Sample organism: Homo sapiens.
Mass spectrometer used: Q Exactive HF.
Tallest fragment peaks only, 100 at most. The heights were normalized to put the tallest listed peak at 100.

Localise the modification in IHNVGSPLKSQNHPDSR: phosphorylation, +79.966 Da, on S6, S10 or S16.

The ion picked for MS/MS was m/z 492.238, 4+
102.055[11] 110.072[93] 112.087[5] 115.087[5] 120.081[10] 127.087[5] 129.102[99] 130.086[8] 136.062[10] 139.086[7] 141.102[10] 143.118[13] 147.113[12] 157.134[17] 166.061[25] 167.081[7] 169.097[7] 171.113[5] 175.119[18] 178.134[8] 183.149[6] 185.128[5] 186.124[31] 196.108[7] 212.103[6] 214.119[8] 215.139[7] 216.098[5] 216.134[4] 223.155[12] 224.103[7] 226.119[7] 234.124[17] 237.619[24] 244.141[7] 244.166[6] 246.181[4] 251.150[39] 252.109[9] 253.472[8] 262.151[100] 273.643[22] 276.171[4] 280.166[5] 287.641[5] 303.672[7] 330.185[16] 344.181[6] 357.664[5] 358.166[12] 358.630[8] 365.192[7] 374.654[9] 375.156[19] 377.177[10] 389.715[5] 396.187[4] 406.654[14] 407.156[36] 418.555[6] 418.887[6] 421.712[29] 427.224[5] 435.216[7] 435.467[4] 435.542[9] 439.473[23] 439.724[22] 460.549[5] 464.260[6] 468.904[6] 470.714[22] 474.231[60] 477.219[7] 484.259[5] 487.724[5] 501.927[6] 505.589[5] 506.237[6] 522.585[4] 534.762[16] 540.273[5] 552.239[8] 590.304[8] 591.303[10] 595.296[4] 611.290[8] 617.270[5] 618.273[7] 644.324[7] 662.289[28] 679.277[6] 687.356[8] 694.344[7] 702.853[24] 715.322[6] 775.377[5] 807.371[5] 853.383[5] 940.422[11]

When tested against y8++ at 470.714, y9++ at 534.762 and y8 at 940.422, the placement at S6 holds and the placement at S10 does not. Looking at y4++ at 237.619, y2 at 262.151 and y4 at 474.231, the match is with S6, not with S16. Modified at S6: IHNVGS[Phospho]PLKSQNHPDSR.

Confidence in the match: 0.99
Fragment annotation:
m/z 262.151: y2
m/z 110.072: imm. H
m/z 474.231: y4
m/z 251.150: b2
m/z 237.619: y4++
m/z 702.853: y13-H3PO4++
m/z 470.714: y8++
m/z 175.119: y1
m/z 534.762: y9++
m/z 223.155: a2
m/z 940.422: y8
m/z 591.303: y10++
m/z 377.177: y3
m/z 590.304: b6-H3PO4
m/z 687.356: b7-H3PO4
m/z 611.290: y5
m/z 365.192: b3
m/z 477.219: QNHP internal
m/z 244.141: y2-H2O
m/z 464.260: b4
m/z 506.237: S[Phospho]PLK internal
m/z 344.181: b7-H3PO4++
m/z 112.087: imm. R-NH3
m/z 853.383: y7